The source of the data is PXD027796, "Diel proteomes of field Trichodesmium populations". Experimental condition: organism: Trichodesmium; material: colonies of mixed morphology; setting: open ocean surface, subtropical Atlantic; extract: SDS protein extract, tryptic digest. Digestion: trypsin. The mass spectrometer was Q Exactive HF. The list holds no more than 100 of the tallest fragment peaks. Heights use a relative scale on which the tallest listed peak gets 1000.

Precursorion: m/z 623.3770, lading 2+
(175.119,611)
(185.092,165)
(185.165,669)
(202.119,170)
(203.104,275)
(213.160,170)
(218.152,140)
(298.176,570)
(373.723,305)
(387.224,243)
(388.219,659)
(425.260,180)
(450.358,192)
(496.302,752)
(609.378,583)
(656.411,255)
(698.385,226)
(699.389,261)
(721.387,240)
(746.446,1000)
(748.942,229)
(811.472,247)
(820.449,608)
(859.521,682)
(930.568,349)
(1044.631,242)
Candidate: TTLALHLAHLR 0.99
Mods: none
Matched intensity: 57%
Neutral mass: 1244.739 Da
Residues whose order the peaks leave open: H9-L10
Annotation:
mz,ion
175.119,y1
425.260,y3
496.302,y4
609.378,y5
746.446,y6
373.723,y6++
859.521,y7
930.568,y8
203.104,b2
387.224,b4
185.092,b2-H2O
298.176,b3-H2O